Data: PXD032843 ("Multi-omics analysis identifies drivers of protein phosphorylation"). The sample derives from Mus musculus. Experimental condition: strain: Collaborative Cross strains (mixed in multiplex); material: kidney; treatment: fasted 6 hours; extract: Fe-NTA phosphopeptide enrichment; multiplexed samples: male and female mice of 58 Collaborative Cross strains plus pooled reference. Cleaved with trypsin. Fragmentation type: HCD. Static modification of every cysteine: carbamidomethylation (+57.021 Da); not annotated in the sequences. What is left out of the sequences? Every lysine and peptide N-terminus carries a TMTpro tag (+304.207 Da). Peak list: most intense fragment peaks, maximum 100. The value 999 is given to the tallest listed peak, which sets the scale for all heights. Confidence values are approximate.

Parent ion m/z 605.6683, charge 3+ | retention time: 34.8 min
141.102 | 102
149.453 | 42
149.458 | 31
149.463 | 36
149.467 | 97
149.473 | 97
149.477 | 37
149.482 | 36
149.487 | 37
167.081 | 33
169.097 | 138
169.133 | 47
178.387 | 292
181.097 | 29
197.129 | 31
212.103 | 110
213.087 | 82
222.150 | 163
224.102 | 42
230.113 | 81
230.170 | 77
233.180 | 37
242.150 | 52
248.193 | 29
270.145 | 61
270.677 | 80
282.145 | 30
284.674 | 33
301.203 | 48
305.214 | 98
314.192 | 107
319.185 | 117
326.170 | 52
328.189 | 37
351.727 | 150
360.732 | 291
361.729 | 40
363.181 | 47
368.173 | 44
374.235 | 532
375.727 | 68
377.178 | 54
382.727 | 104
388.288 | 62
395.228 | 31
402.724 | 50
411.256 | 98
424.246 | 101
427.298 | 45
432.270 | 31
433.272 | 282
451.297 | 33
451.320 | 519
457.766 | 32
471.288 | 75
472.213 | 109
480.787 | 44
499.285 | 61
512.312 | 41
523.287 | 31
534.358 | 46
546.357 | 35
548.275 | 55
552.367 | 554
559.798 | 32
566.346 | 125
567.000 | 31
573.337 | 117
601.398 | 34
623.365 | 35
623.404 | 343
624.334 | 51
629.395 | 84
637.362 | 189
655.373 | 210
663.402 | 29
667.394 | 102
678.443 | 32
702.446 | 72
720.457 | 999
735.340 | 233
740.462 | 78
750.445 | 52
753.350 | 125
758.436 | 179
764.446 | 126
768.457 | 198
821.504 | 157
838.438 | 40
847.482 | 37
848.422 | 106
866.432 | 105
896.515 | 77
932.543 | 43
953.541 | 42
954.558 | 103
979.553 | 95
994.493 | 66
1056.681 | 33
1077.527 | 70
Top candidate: S(+79.97)PPSLQTPATK (99%)
Molecular formula: C65[13C]14H134N15[15N]4O26P | Calculated monoisotopic mass: 1813.9836 Da | Explained intensity: 52% | Cleavages seen: 8 of 10 | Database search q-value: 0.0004 | From protein: Metastasis-associated protein MTA3 (Mta3, Q924K8) | Species: Mus musculus | Residues the ladder does not order: P2-S4
Annotated peaks: 141.102 int PA-CO, 169.097 int PA, 212.103 int QT-H2O, 230.113 int QT, 242.150 int LQ, 270.145 int TPA, 282.145 int PPS, 305.214 cleaved tag, 351.727 y4-H2O^2+, 360.732 y4^2+, 395.228 int PPSL, 411.256 y5^2+, 451.320 y1, 471.288 b2-H3PO4, 472.213 b1, 523.287 int PPSLQ, 534.358 y2-H2O, 552.367 y2, 623.404 y3, 624.334 int PPSLQT, 655.373 b4-H3PO4, 702.446 y4-H2O, 720.457 y4, 735.340 b4-H2O, 753.350 b4, 768.457 b5-H3PO4, 821.504 y5, 838.438 a5, 848.422 b5-H2O, 866.432 b5, 896.515 b6-H3PO4, 932.543 y6-NH3, 994.493 b6, 1077.527 b7-H2O